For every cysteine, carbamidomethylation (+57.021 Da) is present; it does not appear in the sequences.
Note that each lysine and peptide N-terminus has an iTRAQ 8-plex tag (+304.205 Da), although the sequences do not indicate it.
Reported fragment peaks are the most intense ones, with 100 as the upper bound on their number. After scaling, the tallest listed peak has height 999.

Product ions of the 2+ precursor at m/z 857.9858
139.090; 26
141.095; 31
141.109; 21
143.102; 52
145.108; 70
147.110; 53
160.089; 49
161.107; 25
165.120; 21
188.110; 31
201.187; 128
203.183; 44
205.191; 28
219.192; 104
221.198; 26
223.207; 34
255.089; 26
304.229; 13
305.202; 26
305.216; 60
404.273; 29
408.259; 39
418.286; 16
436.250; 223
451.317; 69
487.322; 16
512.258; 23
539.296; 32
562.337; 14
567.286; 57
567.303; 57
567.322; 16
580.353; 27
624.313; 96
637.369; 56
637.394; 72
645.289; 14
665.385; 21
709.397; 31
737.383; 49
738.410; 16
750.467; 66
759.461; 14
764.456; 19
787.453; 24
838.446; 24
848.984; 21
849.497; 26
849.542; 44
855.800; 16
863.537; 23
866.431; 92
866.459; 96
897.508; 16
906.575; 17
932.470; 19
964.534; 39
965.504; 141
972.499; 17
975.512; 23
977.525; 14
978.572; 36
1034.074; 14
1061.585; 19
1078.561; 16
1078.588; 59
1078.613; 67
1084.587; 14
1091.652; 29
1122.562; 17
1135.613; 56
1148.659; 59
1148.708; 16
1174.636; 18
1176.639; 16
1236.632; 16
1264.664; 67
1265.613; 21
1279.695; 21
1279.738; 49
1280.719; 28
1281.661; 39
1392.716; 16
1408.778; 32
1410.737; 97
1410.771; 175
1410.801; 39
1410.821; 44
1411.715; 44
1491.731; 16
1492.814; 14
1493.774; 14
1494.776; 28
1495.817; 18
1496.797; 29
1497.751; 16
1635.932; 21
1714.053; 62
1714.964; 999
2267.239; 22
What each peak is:
451.317  y1 +K
580.353  y2 +E
637.394  y3 +G
750.467  y4 +L
849.542  y5 +V
978.572  y6 +E
1091.652  y7 +L
1279.738  y9 +MG
436.250  b1 +M
567.286  b2 +M
624.313  b3 +G
866.431  b5 +LE
965.504  b6 +V
1078.588  b7 +L
1135.613  b8 +G
1264.664  b9 +E
408.259  a1
539.296  a2
838.446  a5
848.984  precursor-H2O++
1714.964  precursor
ID: MMGLEVLGEK (99%)
Calculated mass: 1713.9619 Da | Error: -2.8 ppm | Explained intensity: 46% | Source protein: RNA cytosine C(5)-methyltransferase NSUN2 (Nsun2, Q1HFZ0) | Position in protein: 700-709 | Species: Mus musculus | Neutral mass: 1713.957 Da

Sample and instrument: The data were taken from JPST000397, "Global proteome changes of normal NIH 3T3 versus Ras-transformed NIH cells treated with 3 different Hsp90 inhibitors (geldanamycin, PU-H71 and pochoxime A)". The sample material stems from Mus musculus. Sample conditions: material: cultured fibroblast cells; time: 24 h treatment; medium: DMEM with 10% fetal bovine serum; mixed in run: normal NIH-3T3 and Ras-transformed NIH-3T3 cells treated with vehicle (DMSO), geldanamycin, PU-H71 or pochoxime A. Proteins were subjected to digestion with trypsin. The instrument was TripleTOF 5600.